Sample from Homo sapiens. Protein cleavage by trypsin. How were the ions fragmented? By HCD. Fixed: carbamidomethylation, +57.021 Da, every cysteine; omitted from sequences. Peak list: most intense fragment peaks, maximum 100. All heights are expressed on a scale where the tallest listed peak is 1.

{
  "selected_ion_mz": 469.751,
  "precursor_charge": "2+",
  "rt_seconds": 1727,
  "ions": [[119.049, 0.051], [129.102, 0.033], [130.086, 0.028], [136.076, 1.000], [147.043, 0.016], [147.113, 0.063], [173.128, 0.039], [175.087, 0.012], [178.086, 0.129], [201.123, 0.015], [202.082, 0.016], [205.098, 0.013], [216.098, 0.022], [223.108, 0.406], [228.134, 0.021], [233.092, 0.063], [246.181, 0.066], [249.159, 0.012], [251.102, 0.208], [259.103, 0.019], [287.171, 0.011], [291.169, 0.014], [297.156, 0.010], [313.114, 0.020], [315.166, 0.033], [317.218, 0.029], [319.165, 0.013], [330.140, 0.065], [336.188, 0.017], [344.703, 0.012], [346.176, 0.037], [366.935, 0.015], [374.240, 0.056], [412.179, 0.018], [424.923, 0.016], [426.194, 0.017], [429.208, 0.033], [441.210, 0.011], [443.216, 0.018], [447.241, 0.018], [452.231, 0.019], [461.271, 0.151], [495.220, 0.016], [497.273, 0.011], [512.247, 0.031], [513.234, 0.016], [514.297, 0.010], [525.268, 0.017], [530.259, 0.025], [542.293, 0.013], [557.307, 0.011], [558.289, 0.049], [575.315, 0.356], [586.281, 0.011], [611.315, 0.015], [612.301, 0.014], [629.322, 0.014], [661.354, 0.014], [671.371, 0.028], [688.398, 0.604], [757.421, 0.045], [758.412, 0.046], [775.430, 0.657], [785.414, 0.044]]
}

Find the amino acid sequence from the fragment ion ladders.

The neutral mass of the precursor (m/z 469.751, 2+) is 937.487 Da.

From the C-terminus, the y series, with water plus one proton (19.018) as its origin:
y1 147.113: +128.095 = K
y2 246.181: +99.068 = V
y3 317.218: +71.037 = A
y4 374.240: +57.022 = G
y5 461.271: +87.031 = S
y6 575.315: +114.044 = N
y7 688.398: +113.083 = L/I
y8 775.430: +87.032 = S
Mass difference, last y ion to MH+: 163.06 = Y

YSLNSGAVK matches; calculated mass 937.487 Da. The ladders do not distinguish L from I.

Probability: 99%
Fragment matches:
147.113	y1
246.181	y2
317.218	y3
374.240	y4
461.271	y5
575.315	y6
688.398	y7
344.703	y7 2+
775.430	y8
251.102	b2
129.102	y1-H2O
130.086	y1-NH3
557.307	y6-H2O
558.289	y6-NH3
671.371	y7-NH3
757.421	y8-H2O
233.092	b2-H2O
346.176	b3-H2O
223.108	a2
336.188	a3
173.128	internal-SL-CO
201.123	internal-SL
202.082	internal-NS
216.098	internal-SGA
228.134	internal-LN
259.103	internal-NSG
297.156	internal-SLN-H2O
315.166	internal-SLN
330.140	internal-NSGA
136.076	imm. Y